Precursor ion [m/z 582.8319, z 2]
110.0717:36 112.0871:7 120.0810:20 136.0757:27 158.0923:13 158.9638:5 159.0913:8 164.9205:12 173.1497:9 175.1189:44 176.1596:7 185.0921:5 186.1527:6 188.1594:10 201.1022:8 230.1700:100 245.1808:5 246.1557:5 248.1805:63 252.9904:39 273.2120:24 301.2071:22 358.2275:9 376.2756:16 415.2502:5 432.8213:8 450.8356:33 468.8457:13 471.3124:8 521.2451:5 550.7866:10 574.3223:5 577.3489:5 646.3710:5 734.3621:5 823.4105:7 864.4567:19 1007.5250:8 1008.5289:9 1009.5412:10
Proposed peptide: (+229.16)-APTFSASVR (probable)
Modifications: a TMT 6/10/11-plex tag on the N-terminus
Molecular formula: C49[13C]4H86N13[15N]O15
Calculated monoisotopic mass: 1163.6502 Da
Explained intensity: 41%
Source protein: Apoptotic chromatin condensation inducer in the nucleus (Acin1, Q9JIX8)
Fragment ions: {"112.0871": "imm R-NH3", "120.0810": "imm F", "158.0923": "y1-NH3", "175.1189": "y1", "230.1700": "tag ion", "273.2120": "a1", "301.2071": "b1", "471.3124": "a3", "574.3223": "parent-NH3²⁺", "646.3710": "b4", "864.4567": "y8"}

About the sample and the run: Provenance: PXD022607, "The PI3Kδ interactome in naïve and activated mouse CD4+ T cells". Organism of origin: Mus musculus. Proteins were proteolysed with trypsin. MS/MS on Q Exactive Plus, fragmentation by HCD.